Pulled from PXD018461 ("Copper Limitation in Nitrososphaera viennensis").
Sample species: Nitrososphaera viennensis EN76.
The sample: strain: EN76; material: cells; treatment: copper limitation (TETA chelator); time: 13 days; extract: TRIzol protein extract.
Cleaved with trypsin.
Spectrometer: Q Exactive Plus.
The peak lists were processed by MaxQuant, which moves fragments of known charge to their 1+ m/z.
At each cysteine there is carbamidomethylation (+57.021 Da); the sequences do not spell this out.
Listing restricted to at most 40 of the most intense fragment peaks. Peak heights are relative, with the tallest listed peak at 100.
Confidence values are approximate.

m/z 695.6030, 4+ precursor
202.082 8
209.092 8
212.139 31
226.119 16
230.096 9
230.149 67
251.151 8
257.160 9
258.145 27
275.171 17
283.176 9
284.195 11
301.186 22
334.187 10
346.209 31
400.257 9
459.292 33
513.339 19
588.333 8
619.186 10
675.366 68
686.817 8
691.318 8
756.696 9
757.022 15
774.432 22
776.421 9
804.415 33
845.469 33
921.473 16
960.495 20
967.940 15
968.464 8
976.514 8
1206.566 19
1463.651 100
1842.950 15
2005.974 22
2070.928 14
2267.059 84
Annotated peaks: [(275.171, "y2 +QK"), (346.209, "y3 +A"), (459.292, "y4 +L"), (588.333, "y5 +E"), (675.366, "y6 +S"), (774.432, "y7 +V"), (845.469, "y8 +A"), (960.495, "y9 +D"), (1206.566, "y11 +DM"), (1463.651, "y13 +PC"), (2070.928, "y18"), (2267.059, "y20 +PV"), (230.149, "b2 +TK"), (301.186, "b3 +A"), (400.257, "b4 +V"), (513.339, "b5 +I"), (2005.974, "b18"), (257.160, "y2-H2O"), (258.145, "y2-NH3"), (212.139, "b2-H2O"), (283.176, "b3-H2O"), (251.151, "int(HL)"), (284.195, "int(AVI)"), (334.187, "int(PVH)"), (619.186, "int(PCDMD)")]
Suggested sequence: TKAVIPVHLYGHPCDMDAVSELAQK 99%
PTMs: only the fixed ones
Chemical formula: C122H195N33O37S2
Monoisotopic mass: 2778.3833 Da
Error: -0.1 ppm
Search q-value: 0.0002
Source protein: Putative PLP-dependent glutamine-scyllo-inositol transaminase (NVIE_023850, A0A060HT36)
Organism: Nitrososphaera viennensis